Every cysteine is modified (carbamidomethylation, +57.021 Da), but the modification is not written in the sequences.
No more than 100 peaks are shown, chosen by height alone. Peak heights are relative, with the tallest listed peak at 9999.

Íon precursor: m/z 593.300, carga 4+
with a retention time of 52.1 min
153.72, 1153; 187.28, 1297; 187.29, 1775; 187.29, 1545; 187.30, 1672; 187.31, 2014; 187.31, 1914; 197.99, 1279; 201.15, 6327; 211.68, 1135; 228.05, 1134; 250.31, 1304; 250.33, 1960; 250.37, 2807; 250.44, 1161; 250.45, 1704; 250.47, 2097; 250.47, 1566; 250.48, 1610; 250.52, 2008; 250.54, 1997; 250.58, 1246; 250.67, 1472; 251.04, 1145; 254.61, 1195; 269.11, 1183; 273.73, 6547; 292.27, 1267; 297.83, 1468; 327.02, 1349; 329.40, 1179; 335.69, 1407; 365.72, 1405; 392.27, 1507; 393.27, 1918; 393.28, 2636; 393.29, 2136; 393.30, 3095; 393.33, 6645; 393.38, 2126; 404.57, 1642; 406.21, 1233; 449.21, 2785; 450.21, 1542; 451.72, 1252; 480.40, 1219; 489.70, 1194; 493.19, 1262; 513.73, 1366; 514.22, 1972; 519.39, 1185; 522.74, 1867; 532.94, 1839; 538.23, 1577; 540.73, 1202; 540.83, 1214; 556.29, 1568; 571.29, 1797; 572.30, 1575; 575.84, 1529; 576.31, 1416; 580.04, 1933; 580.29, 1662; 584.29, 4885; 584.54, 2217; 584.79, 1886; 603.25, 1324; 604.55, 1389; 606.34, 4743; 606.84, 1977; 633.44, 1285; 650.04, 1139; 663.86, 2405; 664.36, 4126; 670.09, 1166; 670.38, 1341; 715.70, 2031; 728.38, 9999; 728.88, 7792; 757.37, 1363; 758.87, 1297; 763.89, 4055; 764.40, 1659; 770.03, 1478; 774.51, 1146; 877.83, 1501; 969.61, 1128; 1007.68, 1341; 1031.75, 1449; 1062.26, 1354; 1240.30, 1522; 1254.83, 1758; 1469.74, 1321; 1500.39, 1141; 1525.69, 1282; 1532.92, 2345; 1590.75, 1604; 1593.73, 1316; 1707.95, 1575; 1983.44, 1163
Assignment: AHFSISNSAEDPFIAIHADSKL [good]
Mods: none | Theoretical neutral mass: 2369.1652 Da | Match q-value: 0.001 | Residues the ladder does not order: A1-I5, S6-N7, P12-L22
Annotation: {"404.57": "y11(3+)", "449.21": "b9-H2O(2+)", "513.73": "b10-H2O(2+)", "514.22": "b10-NH3(2+)", "522.74": "b10(2+)", "556.29": "b5", "606.34": "y11(2+)", "606.84": "y11(2+) isotope", "663.86": "y12(2+)", "728.38": "y13(2+)", "728.88": "y13(2+) isotope", "757.37": "b7", "763.89": "y14(2+)", "764.40": "y14(2+) isotope"}

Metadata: Species: Mus musculus. Urinary exosomes from five humanized sickle cell disease (Townes) mice were compared at 2 months (no albuminuria) and 4 months (albuminuria) of age. The aim was to find proteins whose excretion rises with albuminuria as candidate biomarkers of sickle nephropathy. Each sample was run in triplicate with label-free quantitation. The sample: genotype: humanized sickle cell disease (Townes); material: urinary exosomes. Enzyme used for proteolysis: trypsin. Spectra from LTQ Orbitrap, fragmentation method CID.